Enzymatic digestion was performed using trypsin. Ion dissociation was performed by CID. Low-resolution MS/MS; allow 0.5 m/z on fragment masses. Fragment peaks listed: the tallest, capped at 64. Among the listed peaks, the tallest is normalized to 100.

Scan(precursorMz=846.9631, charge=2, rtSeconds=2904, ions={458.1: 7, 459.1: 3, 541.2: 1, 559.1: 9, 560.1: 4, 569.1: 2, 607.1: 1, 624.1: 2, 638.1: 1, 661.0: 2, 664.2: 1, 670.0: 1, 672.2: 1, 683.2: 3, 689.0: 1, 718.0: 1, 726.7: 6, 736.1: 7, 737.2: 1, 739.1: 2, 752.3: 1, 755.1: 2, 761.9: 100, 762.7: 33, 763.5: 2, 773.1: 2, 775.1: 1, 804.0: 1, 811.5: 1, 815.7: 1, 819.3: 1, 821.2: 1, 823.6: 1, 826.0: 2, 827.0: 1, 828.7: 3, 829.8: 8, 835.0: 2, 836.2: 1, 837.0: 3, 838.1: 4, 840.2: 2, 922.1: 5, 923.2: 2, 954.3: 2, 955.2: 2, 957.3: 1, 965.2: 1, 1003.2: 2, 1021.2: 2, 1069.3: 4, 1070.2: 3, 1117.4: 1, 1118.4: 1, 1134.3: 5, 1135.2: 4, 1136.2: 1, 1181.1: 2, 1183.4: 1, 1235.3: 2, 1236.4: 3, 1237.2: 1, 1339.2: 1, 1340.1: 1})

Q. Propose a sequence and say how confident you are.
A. AVPENIDNPAITPITK
Confidence in the match: near certain

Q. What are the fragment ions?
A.
y(4) 458.1
y(5) 559.1
y(10) 1069.3
y(14) 2+ 761.9
b(6) 624.1
b(11) 1134.3
b(12) 1235.3
b(8)-H2O 835.0
y(4) 13C 459.1
y(5) 13C 560.1
y(10) 13C 1070.2
b(11) 13C 1135.2

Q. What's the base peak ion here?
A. mz=761.9; ion=y(14) 2+; description=the last 14 residues (PENIDNPAITPITK), charge 2+